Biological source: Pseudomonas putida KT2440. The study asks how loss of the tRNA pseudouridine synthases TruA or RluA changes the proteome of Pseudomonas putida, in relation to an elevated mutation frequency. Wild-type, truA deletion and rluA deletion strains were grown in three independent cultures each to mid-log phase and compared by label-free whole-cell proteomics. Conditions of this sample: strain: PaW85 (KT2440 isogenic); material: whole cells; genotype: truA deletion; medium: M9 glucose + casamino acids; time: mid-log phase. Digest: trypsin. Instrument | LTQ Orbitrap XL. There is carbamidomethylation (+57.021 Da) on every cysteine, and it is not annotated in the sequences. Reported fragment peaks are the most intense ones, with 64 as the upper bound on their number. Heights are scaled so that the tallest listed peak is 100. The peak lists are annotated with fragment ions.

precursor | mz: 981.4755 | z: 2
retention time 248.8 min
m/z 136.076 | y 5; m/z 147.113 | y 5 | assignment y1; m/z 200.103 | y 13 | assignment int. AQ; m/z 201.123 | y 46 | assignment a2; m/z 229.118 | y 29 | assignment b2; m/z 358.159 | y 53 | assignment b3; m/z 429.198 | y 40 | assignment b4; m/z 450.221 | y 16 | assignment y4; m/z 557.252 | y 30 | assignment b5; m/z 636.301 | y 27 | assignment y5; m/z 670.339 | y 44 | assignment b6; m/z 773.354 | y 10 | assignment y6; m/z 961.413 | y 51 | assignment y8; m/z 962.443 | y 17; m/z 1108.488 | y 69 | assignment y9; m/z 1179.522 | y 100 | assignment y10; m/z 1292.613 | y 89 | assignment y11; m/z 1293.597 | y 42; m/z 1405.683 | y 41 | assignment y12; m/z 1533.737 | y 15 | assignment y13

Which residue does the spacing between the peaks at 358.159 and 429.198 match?
A residue mass of 71.037, that of alanine (A), matches the observed gap of 71.039.

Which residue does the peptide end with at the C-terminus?
K, that is, lysine.

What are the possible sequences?
DIEAQLLAFGMHWSSEK (confident, 99%)

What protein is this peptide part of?
DNA ligase (ligA, Q88F25), residues 674 to 690.